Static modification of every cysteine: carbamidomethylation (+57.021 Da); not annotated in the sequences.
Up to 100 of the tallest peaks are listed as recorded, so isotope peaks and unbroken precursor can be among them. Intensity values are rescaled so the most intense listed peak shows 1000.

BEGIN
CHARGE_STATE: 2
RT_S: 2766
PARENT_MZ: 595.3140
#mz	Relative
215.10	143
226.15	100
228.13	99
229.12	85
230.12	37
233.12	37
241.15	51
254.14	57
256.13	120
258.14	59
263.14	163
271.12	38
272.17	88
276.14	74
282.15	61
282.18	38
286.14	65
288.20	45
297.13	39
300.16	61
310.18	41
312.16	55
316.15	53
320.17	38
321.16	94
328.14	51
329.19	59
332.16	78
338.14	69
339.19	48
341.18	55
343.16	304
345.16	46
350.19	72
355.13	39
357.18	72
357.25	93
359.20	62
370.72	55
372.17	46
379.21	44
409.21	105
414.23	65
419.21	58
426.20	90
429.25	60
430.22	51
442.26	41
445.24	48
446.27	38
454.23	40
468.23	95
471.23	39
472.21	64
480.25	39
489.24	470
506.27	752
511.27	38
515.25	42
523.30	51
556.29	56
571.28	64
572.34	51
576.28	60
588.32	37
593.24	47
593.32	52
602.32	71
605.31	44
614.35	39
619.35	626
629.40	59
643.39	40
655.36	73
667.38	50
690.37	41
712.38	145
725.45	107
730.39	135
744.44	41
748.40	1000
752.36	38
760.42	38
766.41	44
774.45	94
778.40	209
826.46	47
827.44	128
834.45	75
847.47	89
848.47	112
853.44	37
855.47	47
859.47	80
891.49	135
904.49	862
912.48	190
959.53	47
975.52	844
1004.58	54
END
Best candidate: DVAGVELPAYR
Probability: 0.99
Modified residues: none
Precursor neutral mass: 1188.613 Da
Identified fragments: b2 = 215.10 | int VAG = 228.13 | int VE = 229.12 | a3 = 258.14 | int LPA = 282.18 | b3 = 286.14 | y5++ = 310.18 | y2-H2O = 320.17 | y2-NH3 = 321.16 | int PAY = 332.16 | b4 = 343.16 | int AGVE = 357.18 | int LPAY = 445.24 | y4-NH3 = 489.24 | y4 = 506.27 | y5-NH3 = 602.32 | y5 = 619.35 | y6-H2O = 730.39 | y6 = 748.40 | y7 = 847.47 | y8 = 904.49 | y9 = 975.52

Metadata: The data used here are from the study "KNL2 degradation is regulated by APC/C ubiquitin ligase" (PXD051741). Species: Arabidopsis thaliana. Protease used: trypsin. The peptides were measured on maXis.